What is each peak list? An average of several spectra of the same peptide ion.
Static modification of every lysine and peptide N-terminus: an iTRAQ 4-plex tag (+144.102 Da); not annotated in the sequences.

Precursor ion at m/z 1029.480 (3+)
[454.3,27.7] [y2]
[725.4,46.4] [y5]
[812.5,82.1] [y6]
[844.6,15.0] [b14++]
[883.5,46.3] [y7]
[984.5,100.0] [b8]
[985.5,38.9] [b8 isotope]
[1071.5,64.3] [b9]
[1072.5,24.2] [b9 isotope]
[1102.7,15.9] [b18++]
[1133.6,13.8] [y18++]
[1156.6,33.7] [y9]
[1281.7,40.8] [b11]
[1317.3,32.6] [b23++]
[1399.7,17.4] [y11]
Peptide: YGANVDGYSPIYNENEWSASGDVYK
Confidence: probable
Chemical formula: C133[13C]6H196N32[15N]2O46; Calculated mass: 3085.4185 Da; Share of listed intensity explained: 100%; From protein: Photosystem II 10 kDa polypeptide, chloroplastic (PSBR, P27202); Protein positions: 84-108

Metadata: Sample source (organism): Arabidopsis thaliana. Peptide fragmentation: CID. Fragment masses are of low resolution, good to about 0.5 m/z.